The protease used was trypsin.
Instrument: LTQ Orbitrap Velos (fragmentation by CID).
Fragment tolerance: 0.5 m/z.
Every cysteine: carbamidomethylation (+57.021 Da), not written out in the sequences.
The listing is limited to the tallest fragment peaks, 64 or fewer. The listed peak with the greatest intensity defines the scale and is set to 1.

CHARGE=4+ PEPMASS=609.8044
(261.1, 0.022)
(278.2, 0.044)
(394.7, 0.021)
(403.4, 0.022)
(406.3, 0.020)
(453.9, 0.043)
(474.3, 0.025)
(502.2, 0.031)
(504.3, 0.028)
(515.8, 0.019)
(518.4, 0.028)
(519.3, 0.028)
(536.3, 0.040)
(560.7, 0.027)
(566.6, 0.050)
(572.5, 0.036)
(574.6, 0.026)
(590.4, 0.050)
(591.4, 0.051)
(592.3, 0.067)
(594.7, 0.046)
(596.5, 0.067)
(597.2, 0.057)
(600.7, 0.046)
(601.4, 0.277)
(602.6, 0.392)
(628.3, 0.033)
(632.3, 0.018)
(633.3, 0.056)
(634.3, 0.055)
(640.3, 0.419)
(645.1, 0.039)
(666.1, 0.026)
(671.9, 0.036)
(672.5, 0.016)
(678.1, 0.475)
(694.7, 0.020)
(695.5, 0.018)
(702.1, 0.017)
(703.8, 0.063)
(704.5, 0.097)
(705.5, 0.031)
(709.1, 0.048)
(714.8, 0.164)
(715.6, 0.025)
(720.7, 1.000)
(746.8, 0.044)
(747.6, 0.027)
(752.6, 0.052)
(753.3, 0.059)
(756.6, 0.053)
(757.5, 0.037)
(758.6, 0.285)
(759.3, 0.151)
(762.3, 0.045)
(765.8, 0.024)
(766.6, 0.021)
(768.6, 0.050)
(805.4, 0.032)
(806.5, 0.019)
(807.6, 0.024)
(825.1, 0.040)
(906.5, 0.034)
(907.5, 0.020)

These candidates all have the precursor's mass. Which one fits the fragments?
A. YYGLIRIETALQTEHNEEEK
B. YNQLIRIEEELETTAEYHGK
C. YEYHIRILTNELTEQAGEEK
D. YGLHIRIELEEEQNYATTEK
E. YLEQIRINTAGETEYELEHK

Answer: B
Count of matched b and y ions: 11 for A, 25 for B, 6 for C, 3 for D and 11 for E.

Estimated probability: 99%
Assignments:
278.2,b(2)
406.3,b(3)
504.3,y(4)
602.6,y(15)+++
632.3,b(5)
633.3,y(5)
640.3,y(16)+++
678.1,y(17)+++
704.5,y(6)
705.5,y(6) isotope
714.8,y(18)-H2O+++ or y(18)-NH3+++
720.7,y(18)+++
758.6,y(19)+++
759.3,y(13)-H2O++
805.4,y(7)
806.5,y(7) isotope
906.5,y(8)
907.5,y(8) isotope